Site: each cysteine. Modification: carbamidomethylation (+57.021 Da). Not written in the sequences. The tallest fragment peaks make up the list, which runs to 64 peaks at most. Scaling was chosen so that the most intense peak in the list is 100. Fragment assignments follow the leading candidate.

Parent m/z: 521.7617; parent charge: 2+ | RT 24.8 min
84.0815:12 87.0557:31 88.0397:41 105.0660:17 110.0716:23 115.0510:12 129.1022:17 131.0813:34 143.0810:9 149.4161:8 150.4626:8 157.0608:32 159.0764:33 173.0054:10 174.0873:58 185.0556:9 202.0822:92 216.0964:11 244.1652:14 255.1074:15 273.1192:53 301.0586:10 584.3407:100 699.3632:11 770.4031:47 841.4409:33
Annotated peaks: y2 +PK 244.17, y6 584.34, y7 +D 699.36, y8 +A 770.40, y9 +A 841.44, b2 +NS 202.08, b3 +A 273.12, y1-H2O 129.10, b2-NH3 185.06, b3-H2O 255.11, a1 87.06, a2 174.09, int. SA-CO 131.08, int. AA 143.08, int. SA 159.08, imm K-NH3 84.08, imm D 88.04
Possible peptides: {"NSAADPATAPK": "firm"}
Modifications: none | Bond coverage: 5 of 10 | Protein: ornithine carbamoyltransferase (THAPSDRAFT_997, B8BT16) | Residues: 71-81

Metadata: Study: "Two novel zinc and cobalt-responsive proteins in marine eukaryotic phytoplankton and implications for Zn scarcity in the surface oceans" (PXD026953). Recorded for this sample: organism: Thalassiosira pseudonana; strain: CCMP1335; material: whole cells; treatment: zinc added (no cobalt); time: log phase; medium: EDTA-buffered trace metal seawater medium. Proteolytic enzyme: trypsin. Instrument | Q Exactive.